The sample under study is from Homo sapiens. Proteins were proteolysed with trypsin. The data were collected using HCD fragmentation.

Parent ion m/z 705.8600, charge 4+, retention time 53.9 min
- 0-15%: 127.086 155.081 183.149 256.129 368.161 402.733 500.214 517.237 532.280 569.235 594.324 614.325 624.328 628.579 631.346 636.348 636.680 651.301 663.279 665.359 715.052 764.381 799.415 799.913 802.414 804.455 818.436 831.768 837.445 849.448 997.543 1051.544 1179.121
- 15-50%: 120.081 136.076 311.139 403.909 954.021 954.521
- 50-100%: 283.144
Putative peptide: FYGPTNFSPIVNHVARFAAQATQQR 0.90
Calculated monoisotopic mass: 2819.4256 Da | Intensity explained: 74% | Bonds covered: 8 of 24 | Protein match: Copine-2 (CPNE2, Q96FN4) | Observed mass: 2819.411 Da | Order not shown by the fragments: F1-Y2, P4-F7, P9-V11, N12-V14, A15-A18, A19-A21, T22-R25
Marked peaks:
532.28	y4
802.41	y7 +AQA
624.33	y11^2
799.42	y14^2 +NHV
954.02	y17^2 +PIV
636.35	y17^3
997.54	y18^2 +S
665.36	y18^3
818.44	y22^3
837.45	y23^3 +G
311.14	b2 +FY
368.16	b3 +G
663.28	b6-NH3
283.14	a2
127.09	int. GP-CO
155.08	int. GP
256.13	int. GPT
120.08	immonium F
136.08	immonium Y
636.68	y17^3 iso1
799.91	y14^2 iso1
954.52	y17^2 iso1